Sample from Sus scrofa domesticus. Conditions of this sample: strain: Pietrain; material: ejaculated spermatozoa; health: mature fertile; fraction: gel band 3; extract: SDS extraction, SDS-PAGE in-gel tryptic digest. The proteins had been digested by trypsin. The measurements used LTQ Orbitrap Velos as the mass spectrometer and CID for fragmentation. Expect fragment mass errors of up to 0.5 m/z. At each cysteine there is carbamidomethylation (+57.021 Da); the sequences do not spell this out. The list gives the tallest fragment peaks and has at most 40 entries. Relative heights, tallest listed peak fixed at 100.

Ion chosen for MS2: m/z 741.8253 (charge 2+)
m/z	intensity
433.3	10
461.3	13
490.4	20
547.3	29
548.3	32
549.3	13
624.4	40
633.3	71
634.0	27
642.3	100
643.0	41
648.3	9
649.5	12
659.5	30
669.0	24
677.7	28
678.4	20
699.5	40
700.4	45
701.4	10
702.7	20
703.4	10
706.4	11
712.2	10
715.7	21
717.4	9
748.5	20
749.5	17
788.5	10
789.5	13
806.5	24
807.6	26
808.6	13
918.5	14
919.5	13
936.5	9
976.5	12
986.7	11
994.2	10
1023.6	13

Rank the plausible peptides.
1. (ac)-SAPYSEASTGGGGSGR, probability 99%

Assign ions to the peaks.
y5 433.3 | b4 461.3 | y6 490.4 | y7 547.3 | b5 548.3 | b5 13C 549.3 | y14++ 642.3 | y8 648.3 | y9-H2O 717.4 | b7 748.5 | y10 806.5 | b9-H2O or y11-NH3 918.5 | b9 936.5

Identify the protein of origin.
Amine oxidase (A0A8D0VJG3), residues 2 to 17; the same sequence is also encoded elsewhere (other genes: 7).

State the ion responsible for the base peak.
The peak at m/z 642.3 comes from y14++, that is, the last 14 residues (PYSEASTGGGGSGR), charge 2+.